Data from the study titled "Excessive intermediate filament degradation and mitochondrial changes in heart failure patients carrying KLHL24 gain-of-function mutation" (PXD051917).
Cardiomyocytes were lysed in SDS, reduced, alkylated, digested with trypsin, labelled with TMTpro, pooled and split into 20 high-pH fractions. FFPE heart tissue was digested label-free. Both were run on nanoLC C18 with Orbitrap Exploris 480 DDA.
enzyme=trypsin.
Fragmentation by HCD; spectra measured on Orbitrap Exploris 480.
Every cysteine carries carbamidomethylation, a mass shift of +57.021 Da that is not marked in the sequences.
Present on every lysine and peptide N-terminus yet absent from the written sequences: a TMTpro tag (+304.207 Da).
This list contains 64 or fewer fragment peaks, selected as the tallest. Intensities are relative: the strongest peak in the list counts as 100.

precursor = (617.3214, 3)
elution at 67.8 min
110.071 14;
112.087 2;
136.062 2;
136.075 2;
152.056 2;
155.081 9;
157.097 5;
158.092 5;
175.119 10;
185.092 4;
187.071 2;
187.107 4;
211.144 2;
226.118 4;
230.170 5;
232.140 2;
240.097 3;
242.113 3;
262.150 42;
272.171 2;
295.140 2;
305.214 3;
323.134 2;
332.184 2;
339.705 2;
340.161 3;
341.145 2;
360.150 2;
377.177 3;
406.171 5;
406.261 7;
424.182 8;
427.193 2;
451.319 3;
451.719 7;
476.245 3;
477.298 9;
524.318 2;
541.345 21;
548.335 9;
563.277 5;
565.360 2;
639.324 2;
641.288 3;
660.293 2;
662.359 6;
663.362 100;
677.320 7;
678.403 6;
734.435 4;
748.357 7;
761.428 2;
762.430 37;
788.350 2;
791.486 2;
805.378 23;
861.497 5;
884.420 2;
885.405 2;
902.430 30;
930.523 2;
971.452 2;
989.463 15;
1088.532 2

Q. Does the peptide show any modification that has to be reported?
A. Nope.

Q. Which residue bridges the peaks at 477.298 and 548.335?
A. Delta = 71.037; match: alanine (A) (residue mass 71.037).

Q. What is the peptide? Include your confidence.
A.
  TAADVVSPGANSVDSR [very strong, 99%]

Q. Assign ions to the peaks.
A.
Imm-R-NH3 112.087
internal-PG 155.081
internal-SP-CO 157.097
y1-NH3 158.092
y1 175.119
internal-SP 185.092
internal-AD 187.071
internal-VS 187.107
internal-PGA 226.118
internal-SPG 242.113
y2 262.150
tag ion 305.214
internal-PGAN 340.161
y3-NH3 360.150
y3 377.177
b1 406.261
internal-PGANS 427.193
y9²⁺ 451.719
y4 476.245
b2 477.298
b3 548.335
y5 563.277
y6-NH3 660.293
b4 663.362
y6 677.320
a5 734.435
y7 748.357
b5 762.430
y8-NH3 788.350
y8 805.378
b6 861.497
y9-H2O 884.420
y9-NH3 885.405
y9 902.430
b7-H2O 930.523
y10-H2O 971.452
y10 989.463
y11 1088.532

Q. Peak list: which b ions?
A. b1, b2, b3, b4, b5 and b6.

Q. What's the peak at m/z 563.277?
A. The peak at m/z 563.277 is y5: the last 5 residues (SVDSR), charge 1+.